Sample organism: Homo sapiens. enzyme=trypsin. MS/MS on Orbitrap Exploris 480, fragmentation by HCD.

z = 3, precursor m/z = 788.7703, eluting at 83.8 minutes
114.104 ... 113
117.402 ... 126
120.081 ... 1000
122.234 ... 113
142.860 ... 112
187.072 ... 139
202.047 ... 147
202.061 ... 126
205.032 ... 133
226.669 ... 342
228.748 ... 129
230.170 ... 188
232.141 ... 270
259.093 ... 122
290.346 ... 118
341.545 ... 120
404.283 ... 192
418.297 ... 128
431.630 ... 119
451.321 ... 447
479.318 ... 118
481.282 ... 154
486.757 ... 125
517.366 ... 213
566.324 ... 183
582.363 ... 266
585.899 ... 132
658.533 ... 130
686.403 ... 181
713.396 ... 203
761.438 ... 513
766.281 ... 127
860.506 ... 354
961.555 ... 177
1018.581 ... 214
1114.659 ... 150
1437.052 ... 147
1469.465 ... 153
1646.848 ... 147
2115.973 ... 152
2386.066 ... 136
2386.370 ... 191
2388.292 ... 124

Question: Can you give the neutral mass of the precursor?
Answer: 2363.289 Da, the result of (m/z minus 1.00728) times 3.

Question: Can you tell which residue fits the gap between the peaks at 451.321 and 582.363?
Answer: The distance between the peaks is 131.042, which fits the residue mass of methionine (M), 131.040.

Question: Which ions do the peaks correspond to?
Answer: {"y1": 451.321, "y2": 582.363, "b1": 404.283, "b2": 517.366, "b4": 761.438, "b5": 860.506, "b6": 961.555, "b7": 1018.581, "imm(F)": 120.081}

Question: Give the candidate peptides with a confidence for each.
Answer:
  [TMTpro]-VLEDVTGEEFVLFMK[TMTpro] - 99%

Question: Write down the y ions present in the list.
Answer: y1 and y2.